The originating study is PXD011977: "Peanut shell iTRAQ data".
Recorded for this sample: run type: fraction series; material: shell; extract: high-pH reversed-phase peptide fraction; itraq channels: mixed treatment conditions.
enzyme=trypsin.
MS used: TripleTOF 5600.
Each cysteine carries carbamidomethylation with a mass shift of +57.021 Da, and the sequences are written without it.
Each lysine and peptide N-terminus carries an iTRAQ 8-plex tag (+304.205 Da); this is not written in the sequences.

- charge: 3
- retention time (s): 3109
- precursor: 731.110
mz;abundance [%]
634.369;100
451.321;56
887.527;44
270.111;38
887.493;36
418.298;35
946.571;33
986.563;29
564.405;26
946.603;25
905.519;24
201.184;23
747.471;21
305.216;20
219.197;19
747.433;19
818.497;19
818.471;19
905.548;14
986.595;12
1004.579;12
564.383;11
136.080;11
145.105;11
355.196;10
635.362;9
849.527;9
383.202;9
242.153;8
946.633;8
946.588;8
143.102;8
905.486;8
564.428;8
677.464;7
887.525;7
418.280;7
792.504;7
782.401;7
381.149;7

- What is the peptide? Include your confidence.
  ITDIASVLQPGDILK
Certainty: 99%

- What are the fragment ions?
  - 451.321: y1
- 564.405: y2
- 792.504: y4
- 849.527: y5
- 946.588: y6
- 887.525: y14++
- 418.298: b1
- 634.369: b3
- 818.497: b5
- 905.519: b6
- 1004.579: b7
- 986.595: b7-H2O
- 270.111: int. PGD

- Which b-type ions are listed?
  b1, b3, b5, b6 and b7.